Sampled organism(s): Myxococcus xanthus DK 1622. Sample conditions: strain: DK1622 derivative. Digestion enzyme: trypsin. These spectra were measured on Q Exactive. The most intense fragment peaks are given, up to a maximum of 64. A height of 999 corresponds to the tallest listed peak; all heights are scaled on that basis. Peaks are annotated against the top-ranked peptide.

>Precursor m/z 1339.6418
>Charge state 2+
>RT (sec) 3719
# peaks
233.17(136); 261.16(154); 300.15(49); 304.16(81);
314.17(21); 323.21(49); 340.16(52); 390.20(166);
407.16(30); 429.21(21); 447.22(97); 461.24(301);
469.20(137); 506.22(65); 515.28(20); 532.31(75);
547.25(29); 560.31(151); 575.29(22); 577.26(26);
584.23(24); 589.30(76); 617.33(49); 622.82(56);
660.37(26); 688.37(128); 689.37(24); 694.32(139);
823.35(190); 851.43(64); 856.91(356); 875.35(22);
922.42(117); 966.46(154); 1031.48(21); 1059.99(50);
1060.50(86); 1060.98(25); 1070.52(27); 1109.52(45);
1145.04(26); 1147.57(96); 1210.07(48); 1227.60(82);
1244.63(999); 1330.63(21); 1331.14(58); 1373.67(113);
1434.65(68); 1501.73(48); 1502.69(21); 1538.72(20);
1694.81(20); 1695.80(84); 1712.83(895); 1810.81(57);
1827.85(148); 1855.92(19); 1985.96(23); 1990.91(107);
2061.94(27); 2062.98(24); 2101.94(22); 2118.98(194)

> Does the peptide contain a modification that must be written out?
None.

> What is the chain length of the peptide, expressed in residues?
23 residues long.

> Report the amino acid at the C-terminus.
Arginine, i.e. R.

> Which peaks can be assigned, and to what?
304.16 = y2 +ER, 547.25 = y4 +NE, 694.32 = y5 +F, 823.35 = y6 +E, 922.42 = y7 +V, 1147.57 = y9 +PK, 1244.63 = y10 +P, 1373.67 = y11 +E, 1501.73 = y12 +Q, 1712.83 = y14 +PN, 856.91 = y14²⁺, 1827.85 = y15 +D, 1990.91 = y16 +Y, 2061.94 = y17 +A, 1031.48 = y17²⁺, 2118.98 = y18 +G, 1059.99 = y18²⁺, 1109.52 = y19²⁺ +V, 1145.04 = y20²⁺ +A, 261.16 = b2 +FI, 390.20 = b3 +E, 461.24 = b4 +A, 560.31 = b5 +V, 617.33 = b6 +G, 688.37 = b7 +A, 851.43 = b8 +Y, 966.46 = b9 +D, 1434.65 = b13, 1855.92 = b17, 1227.60 = y10-NH3, 1694.81 = y14-H2O, 1695.80 = y14-NH3, 1810.81 = y15-NH3, 2101.94 = y18-NH3, 233.17 = a2, 532.31 = a5, 660.37 = a7, 1330.63 = precursor-H2O²⁺, 1331.14 = precursor-NH3²⁺, 300.15 = internal EAV, 314.17 = internal IEA, 323.21 = internal PPK, 340.16 = internal PNQ, 407.16 = internal GAYD, 469.20 = internal PNQE, 1060.50 = y18²⁺+i

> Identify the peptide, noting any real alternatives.
1) FIEAVGAYDPNQEPPKVEFNEER (confidence 0.99)

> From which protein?
Small ribosomal subunit protein bS16 (rpsP, Q1D6I5), residues 33 to 55.

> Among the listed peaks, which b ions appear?
b2, b3, b4, b5, b6, b7, b8, b9, b13 and b17.

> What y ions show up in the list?
y2, y4, y5, y6, y7, y9, y10, y11, y12, y14, y15, y16, y17, y18, y19 and y20.